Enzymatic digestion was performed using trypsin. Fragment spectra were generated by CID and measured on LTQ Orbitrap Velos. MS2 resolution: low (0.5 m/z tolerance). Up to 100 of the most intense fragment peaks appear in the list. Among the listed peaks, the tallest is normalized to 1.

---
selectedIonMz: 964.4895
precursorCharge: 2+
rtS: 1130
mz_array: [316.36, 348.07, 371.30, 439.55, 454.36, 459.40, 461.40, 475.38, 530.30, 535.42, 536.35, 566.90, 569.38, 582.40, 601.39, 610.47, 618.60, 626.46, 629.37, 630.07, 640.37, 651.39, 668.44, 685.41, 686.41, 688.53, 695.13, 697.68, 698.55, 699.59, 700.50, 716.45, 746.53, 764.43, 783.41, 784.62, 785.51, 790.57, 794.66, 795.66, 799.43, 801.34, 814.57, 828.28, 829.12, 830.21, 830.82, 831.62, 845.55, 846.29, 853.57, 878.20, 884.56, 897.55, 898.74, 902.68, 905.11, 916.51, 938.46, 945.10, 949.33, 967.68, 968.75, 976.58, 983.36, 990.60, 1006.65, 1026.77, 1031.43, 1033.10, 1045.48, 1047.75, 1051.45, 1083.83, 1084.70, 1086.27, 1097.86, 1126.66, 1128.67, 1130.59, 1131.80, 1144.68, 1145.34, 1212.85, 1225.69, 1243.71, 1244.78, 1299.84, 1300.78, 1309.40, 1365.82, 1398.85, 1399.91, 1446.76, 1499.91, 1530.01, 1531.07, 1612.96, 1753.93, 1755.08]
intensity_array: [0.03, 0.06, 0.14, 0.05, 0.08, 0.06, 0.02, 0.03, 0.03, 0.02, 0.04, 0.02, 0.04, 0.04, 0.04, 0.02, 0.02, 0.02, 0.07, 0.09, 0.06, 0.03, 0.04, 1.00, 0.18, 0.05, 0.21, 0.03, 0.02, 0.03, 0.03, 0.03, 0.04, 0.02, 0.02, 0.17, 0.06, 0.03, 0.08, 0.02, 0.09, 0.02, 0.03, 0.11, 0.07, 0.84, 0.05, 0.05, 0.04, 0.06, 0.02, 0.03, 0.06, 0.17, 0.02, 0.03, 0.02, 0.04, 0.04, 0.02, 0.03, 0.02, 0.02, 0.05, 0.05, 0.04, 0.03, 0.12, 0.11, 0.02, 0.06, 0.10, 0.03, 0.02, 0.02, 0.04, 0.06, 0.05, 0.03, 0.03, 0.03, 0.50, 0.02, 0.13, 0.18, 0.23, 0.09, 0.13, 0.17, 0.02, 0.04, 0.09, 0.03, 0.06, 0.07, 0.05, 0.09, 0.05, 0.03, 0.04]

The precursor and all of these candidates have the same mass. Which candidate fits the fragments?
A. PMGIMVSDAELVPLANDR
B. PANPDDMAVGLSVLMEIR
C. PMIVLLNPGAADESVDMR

Option A: PMGIMVSDAELVPLANDR.

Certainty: near certain
Identified fragments: y4 = 475.38, y6 = 685.41, y7 = 784.62, y8 = 897.55, y9 = 1026.77, y10 = 1097.86, y11 = 1212.85, y12 = 1299.84, y13 = 1398.85, y14 = 1530.01, b5 = 530.30, b6 = 629.37, b7 = 716.45, b8 = 831.62, b9 = 902.68, b10 = 1031.43, b11 = 1144.68, b12 = 1243.71, b17 = 1753.93, y6-NH3 = 668.44, b9-H2O = 884.56, b11-H2O = 1126.66, b12-H2O = 1225.69, a4 = 371.30, a6 = 601.39, a7 = 688.53, y6 iso1 = 686.41, y7 iso1 = 785.51, y8 iso1 = 898.74, b12 iso1 = 1244.78, y13 iso1 = 1399.91